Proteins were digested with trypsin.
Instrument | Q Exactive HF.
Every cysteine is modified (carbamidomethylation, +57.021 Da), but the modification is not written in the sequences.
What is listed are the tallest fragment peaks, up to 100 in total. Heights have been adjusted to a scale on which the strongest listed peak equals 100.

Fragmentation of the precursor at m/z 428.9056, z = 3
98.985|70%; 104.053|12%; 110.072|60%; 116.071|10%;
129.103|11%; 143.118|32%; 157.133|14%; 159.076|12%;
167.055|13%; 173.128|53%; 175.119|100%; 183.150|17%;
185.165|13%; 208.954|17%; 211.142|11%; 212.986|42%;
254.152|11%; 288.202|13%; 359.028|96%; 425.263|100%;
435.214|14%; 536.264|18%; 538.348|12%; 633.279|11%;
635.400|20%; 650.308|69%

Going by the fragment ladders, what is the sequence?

The 3+ precursor ion, m/z 428.9056, has neutral mass 1283.695 Da.

Stepping through the y ions from the C-terminus, beginning from water plus a proton (19.018):
y1 175.119: +156.101 = R
y2 288.202: +113.083 = L/I
y3 425.263: +137.061 = H
y4 538.348: +113.085 = L/I
y5 635.400: +97.052 = P
Between the last y ion and the whole peptide (MH+): 649.30 = residues left unassigned

b series | from N-terminus | start H+ (1.007):
b ion 435.214: +434.207 = residues left unassigned
b ion 536.264: +101.050 = T
b ion 650.308: +114.044 = N

Result: [434.207 Da]TNPLHLR, incomplete where a mass is shown. Mass does not tell L from I, so L stands for either.

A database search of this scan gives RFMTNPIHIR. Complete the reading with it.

RFM weighs 434.210, for the gap of 434.207.
Calculated mass 1283.692 Da; observed 1283.695 Da.

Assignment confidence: 99%
Assignments: y1 +R 175.119 | y2 +I 288.202 | y3 +H 425.263 | y4 +I 538.348 | y5 +P 635.400 | b3 +RFM 435.214 | b4 +T 536.264 | b5 +N 650.308 | b5-NH3 633.279 | PI-CO internal 183.150 | PI internal 211.142 | imm(M) 104.053 | imm(H) 110.072